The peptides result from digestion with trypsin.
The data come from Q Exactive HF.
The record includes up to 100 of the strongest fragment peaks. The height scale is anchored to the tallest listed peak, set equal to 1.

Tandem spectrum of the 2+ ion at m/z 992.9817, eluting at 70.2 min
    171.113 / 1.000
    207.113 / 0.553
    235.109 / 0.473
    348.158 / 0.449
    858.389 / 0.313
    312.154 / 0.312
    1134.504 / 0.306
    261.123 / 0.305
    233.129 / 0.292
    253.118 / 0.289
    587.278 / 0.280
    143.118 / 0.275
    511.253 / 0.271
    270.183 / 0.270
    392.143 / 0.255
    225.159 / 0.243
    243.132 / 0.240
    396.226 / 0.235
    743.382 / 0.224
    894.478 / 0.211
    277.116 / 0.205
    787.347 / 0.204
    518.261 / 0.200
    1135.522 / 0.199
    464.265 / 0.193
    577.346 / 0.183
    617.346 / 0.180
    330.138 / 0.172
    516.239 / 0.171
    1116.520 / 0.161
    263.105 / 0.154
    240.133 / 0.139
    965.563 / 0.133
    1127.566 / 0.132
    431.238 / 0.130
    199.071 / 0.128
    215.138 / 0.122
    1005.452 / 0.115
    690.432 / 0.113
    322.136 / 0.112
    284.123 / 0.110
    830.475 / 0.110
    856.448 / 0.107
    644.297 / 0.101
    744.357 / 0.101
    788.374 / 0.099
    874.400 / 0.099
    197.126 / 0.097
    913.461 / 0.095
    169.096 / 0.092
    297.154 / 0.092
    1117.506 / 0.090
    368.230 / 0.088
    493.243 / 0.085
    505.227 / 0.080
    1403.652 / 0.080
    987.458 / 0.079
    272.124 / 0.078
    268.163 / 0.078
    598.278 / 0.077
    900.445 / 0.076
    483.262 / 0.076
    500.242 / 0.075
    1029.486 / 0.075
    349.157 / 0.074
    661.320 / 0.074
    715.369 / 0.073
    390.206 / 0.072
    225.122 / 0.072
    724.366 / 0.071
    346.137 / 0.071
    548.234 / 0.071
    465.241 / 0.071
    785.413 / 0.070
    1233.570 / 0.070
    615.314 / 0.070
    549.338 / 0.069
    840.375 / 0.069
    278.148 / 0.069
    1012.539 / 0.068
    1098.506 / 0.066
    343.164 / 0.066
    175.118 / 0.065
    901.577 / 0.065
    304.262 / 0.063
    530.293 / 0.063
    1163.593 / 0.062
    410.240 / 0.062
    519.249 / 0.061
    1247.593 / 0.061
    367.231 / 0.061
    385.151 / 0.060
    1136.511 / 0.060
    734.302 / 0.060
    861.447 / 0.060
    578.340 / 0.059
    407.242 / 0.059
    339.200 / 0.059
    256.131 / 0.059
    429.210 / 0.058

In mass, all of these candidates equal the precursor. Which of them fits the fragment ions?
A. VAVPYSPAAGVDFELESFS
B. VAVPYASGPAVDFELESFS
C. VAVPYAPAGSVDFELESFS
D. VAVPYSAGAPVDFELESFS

A; VAVPYSPAAGVDFELESFS.

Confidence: near certain
Peak identities: y2+ +FS 253.12; y7+ 858.39; b2+ +VA 171.11; b3+ +V 270.18; b4+ +P 367.23; b5+ +Y 530.29; b8+ +SPA 785.41; b9+ +A 856.45; b10+ +G 913.46; b11+ +V 1012.54; b12+ +D 1127.57; y2-H2O+ 235.11; y3-H2O+ 322.14; y7-H2O+ 840.38; a2+ 143.12; int(PAA) 240.13; int(AVP) 268.16; int(GVD) 272.12; int(PAAG) 297.15; int(DFE) 392.14; int(DFEL) 505.23; int(PYSPA) 516.24; int(PYSPAA) 587.28